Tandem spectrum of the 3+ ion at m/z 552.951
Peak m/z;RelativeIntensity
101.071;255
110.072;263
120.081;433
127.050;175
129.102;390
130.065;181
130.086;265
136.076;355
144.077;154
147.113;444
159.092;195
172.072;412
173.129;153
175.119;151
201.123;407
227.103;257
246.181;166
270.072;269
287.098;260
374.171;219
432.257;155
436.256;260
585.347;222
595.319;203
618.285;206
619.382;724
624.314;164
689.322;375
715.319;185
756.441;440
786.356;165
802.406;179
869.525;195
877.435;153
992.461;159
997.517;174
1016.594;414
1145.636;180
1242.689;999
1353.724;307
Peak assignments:
147.113	y1
246.181	y2
619.382	y5
756.441	y6
869.525	y7
1016.594	y8
1145.636	y9
1242.689	y10
172.072	b2
287.098	b3
129.102	y1-H2O
130.086	y1-NH3
1353.724	y11-NH3
270.072	b3-NH3
144.077	a2
227.103	int(PE)
374.171	int(PEF)
624.314	int(PEFIH)
101.071	imm Q
110.072	imm H
120.081	imm F
136.076	imm Y
Leading candidate: NGDQPEFIHPYIVK (about even); or NGDQPEFIHPYLVK (about even)
Observed mass: 1655.831 Da

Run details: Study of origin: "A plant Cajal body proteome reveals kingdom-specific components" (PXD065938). The sample material stems from Nicotiana benthamiana. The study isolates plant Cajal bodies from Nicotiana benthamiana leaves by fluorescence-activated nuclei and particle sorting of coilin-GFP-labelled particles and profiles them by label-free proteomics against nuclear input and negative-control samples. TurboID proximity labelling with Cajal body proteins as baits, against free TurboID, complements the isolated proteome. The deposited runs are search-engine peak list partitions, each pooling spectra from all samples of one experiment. Sample details: material: leaf; extract: streptavidin-enriched biotinylated proteins; treatment: biotin labelling; method: Q Exactive HF, top7; pooled peak list. The protease used was trypsin. Fragments with a clear isotope pattern were recalculated as singly charged ions.